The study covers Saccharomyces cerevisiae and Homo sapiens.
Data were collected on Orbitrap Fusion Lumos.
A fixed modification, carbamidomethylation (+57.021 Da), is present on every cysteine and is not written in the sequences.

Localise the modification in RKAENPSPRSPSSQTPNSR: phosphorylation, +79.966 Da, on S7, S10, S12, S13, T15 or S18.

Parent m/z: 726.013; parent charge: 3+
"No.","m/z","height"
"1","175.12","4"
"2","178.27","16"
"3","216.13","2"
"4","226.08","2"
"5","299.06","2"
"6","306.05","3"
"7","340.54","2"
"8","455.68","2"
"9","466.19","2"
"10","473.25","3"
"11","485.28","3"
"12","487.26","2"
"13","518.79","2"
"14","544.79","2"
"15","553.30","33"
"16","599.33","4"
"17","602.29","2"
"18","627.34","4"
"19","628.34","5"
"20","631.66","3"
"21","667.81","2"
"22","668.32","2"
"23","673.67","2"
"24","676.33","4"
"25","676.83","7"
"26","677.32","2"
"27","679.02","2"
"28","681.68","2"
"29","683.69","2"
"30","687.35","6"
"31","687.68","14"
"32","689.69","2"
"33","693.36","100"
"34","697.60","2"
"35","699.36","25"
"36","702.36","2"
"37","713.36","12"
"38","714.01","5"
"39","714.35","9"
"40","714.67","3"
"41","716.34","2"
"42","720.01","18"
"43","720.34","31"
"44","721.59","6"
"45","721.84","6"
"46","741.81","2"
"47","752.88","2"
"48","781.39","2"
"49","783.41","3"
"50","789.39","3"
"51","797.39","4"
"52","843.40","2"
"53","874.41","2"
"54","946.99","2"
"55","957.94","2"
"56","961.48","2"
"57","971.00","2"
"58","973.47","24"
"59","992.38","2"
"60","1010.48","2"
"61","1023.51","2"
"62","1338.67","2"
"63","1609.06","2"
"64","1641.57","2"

For b10^2 at 602.29 and y9 at 973.47, S10 gives a match and placement on S12 gives none. Agreement with b9^2 at 518.79 and b7 at 783.41 is found for S10 but not for S7. Take b10^2 at 602.29 and y9 at 973.47: this evidence fits S10 and not S13. It is on S10, making the peptide RKAENPSPRS[+79.9663]PSSQTPNSR.

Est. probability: 98%
Fragment ions: 175.12 y1, 473.25 y4, 702.36 y6, 789.39 y7, 973.47 y9, 485.28 b4, 599.33 b5, 783.41 b7, 518.79 b9^2, 602.29 b10^2, 957.94 b17^2, 797.39 y15-H3PO4^2, 961.48 y18-H3PO4^2, 553.30 b10-H3PO4^2, 752.88 b14-H3PO4^2, 843.40 b15-H2O^2, 693.36 p-H3PO4^3, 720.01 p-H2O^3, 720.34 p-NH3^3